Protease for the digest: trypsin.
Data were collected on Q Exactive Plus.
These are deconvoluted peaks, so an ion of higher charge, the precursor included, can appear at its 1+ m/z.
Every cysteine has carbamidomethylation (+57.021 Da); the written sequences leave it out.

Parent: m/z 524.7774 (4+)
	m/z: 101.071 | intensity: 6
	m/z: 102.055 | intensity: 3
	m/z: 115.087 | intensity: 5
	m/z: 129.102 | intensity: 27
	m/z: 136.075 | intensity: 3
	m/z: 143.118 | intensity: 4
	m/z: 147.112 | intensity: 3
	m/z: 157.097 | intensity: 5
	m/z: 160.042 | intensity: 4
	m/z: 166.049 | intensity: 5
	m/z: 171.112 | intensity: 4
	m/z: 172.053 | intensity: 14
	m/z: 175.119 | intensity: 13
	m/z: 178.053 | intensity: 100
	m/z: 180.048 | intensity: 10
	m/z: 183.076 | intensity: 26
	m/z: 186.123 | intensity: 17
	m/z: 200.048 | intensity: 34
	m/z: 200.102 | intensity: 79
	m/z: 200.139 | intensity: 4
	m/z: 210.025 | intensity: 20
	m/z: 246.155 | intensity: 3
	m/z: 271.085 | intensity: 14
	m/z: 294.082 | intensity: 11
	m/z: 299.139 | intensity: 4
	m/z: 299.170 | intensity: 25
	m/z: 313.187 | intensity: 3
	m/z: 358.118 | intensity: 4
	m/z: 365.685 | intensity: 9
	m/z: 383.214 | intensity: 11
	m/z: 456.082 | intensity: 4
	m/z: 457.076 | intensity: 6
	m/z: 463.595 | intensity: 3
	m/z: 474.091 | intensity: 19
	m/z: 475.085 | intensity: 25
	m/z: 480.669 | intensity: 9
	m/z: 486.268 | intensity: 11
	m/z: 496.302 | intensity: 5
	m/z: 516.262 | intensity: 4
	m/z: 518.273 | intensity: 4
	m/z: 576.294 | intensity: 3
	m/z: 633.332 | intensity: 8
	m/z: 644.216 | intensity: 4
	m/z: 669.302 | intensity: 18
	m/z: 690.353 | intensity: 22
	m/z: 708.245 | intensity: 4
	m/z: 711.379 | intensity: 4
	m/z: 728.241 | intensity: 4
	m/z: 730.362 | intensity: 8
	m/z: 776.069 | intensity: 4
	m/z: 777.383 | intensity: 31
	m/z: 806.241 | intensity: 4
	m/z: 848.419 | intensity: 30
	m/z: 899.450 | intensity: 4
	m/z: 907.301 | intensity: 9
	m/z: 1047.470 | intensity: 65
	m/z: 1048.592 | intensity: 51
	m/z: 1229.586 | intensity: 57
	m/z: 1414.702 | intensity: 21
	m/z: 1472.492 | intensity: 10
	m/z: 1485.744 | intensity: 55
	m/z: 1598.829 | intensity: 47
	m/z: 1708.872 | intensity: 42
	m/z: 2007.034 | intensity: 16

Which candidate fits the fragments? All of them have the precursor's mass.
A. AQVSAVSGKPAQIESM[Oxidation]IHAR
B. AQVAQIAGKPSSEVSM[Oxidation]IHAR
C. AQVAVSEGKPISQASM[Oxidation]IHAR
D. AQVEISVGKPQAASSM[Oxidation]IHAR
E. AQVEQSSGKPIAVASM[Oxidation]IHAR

Candidate B.

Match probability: 99%
Ion assignments:
- immonium Q, 101.071
- immonium E, 102.055
- y1, 175.119
- b2-NH3, 183.076
- b2, 200.102
- y2, 246.155
- b3, 299.170
- int(AQI), 313.187
- y6^2, 365.685
- y3, 383.214
- y4, 496.302
- y16^3, 576.294
- y6, 730.362
- y11, 1229.586
- y13, 1414.702
- y14, 1485.744
- y15, 1598.829
- y16-H2O, 1708.872
- y19-H2O, 2007.034